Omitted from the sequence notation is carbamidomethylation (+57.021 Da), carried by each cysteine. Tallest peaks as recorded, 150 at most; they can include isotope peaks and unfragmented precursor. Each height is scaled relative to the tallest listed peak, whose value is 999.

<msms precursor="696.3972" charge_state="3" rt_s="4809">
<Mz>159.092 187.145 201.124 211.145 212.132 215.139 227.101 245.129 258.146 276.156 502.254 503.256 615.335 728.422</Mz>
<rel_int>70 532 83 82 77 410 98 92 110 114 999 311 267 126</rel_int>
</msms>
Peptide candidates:
1) TLLSFAQGDVLTLLIPEEK (prob. 0.90)
Formula: C96H159N21O30
Calculated mass: 2086.1562 Da
Explained intensity: 93%
Cleavages seen: 5 of 18
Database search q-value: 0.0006
Protein match: BAR/IMD domain-containing adapter protein 2-like 1 (Baiap2l1, Q9DBJ3)
Position in protein: 358-376
Species: Mus musculus
Observed mass: 2086.170 Da
Order not fixed by the main ion series: T1-L2, L3-L13, P16-E17, E18-K19
Peaks accounted for:
mz,ion
187.145,a2
201.124,internal LS
211.145,internal IP
215.139,b2
227.101,internal PE
258.146,y2-H2O
276.156,y2
502.254,y4
503.256,y4 M+1
615.335,y5
728.422,y6

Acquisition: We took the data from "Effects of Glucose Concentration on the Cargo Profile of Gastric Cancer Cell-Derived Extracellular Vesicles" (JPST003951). Taxon: Mus musculus. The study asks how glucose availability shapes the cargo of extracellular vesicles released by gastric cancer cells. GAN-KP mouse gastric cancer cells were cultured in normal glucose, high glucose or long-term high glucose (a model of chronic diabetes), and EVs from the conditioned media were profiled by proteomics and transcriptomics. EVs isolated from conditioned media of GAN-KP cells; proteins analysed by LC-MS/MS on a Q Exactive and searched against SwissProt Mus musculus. Sample details: strain: GAN-KP gastric cancer cells; material: extracellular vesicles from conditioned medium. Proteolysis was carried out with trypsin. Instrument used: Q Exactive.